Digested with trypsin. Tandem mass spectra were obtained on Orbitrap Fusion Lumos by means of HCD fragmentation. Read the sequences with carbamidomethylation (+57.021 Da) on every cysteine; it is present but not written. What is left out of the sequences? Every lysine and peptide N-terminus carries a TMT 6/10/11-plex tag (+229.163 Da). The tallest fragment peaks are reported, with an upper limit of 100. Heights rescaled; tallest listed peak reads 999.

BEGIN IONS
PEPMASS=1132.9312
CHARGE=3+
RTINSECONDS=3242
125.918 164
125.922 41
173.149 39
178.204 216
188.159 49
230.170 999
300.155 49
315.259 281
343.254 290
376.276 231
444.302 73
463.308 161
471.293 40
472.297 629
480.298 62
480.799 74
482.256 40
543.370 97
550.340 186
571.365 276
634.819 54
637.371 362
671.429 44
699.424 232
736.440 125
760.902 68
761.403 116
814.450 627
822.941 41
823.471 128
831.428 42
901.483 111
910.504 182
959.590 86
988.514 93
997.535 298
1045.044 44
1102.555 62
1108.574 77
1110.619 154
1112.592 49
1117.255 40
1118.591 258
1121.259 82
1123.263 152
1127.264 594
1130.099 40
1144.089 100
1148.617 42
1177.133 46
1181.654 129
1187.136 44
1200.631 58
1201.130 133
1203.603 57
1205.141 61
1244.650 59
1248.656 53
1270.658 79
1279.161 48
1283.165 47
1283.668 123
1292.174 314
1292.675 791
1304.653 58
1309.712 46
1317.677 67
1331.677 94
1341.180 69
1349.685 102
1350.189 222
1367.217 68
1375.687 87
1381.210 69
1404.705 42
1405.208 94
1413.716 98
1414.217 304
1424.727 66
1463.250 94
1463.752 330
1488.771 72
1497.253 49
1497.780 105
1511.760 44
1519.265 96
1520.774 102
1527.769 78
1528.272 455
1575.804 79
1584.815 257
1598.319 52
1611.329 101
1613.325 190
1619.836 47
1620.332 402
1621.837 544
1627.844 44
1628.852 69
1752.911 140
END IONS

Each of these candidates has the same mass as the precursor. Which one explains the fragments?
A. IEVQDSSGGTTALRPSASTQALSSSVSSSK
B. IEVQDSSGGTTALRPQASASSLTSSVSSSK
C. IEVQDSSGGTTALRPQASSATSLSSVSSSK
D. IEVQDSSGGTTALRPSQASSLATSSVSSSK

IEVQDSSGGTTALRPSASTQALSSSVSSSK, choice A. Match counts for b and y ions: 35 for A, 28 for B, 30 for C and 28 for D.

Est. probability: 99%
Annotation: 230.170 whole tag | 315.259 a1 | 343.254 b1 | 376.276 y1 | 444.302 a2 | 463.308 y2 | 472.297 b2 | 543.370 a3 | 550.340 y3 | 571.365 b3 | 637.371 y4 | 671.429 a4 | 699.424 b4 | 736.440 y5 | 814.450 b5 | 822.941 b14(2+) | 823.471 y6 | 901.483 b6 | 910.504 y7 | 988.514 b7 | 997.535 y8 | 1102.555 b9 | 1108.574 b20(2+) | 1110.619 y9 | 1127.264 parent-NH3(3+) | 1144.089 b21(2+) | 1181.654 y10 | 1200.631 b22(2+) | 1201.130 b22(2+)+i | 1203.603 b10 | 1205.141 y23(2+) | 1248.656 y24(2+) | 1283.165 y25-H2O(2+) | 1283.668 y25-NH3(2+) | 1292.174 y25(2+) | 1292.675 y25(2+)+i | 1304.653 b11 | 1309.712 y11 | 1341.180 y26-NH3(2+) | 1349.685 y26(2+) | 1350.189 y26(2+)+i | 1375.687 b12 | 1404.705 y27-H2O(2+) | 1405.208 y27-NH3(2+) | 1413.716 y27(2+) | 1414.217 y27(2+)+i | 1463.250 y28(2+) | 1488.771 b13 | 1519.265 y29-NH3(2+) | 1527.769 y29(2+) | 1627.844 b14-NH3 | 1628.852 b14-NH3+i | 1752.911 y16